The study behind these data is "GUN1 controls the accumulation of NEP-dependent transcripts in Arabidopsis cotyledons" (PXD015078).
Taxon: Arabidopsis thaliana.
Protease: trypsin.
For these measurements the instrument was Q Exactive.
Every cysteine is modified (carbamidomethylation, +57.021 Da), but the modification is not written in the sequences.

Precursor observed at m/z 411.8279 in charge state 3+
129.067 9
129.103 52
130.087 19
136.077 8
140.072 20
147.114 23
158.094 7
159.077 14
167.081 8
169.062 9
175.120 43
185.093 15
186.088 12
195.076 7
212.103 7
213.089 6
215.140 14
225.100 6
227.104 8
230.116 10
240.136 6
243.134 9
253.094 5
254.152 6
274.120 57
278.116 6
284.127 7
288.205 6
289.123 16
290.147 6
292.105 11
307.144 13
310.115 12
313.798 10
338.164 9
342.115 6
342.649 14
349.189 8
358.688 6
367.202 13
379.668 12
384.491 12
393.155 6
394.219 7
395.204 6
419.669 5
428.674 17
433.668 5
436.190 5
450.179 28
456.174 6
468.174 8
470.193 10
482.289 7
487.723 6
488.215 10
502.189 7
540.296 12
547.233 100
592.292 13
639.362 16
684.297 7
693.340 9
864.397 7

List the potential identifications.
ETM(+15.99)GDHPCDR [firm]

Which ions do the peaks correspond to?
158.094 (y1-NH3) | 175.120 (y1) | 213.089 (b2-H2O) | 274.120 (y4++) | 290.147 (y2) | 310.115 (internal GDH) | 342.649 (y5++) | 419.669 (y7-H2O++) | 428.674 (y7++) | 450.179 (y3) | 470.193 (y8-CH4SO++) | 502.189 (y8++) | 547.233 (y4) | 684.297 (y5)

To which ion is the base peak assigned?
m/z 547.233 is identified as y4, representing the last 4 residues (PCDR), charge 1+.

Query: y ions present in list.
y1, y2, y3, y4, y5, y7 and y8.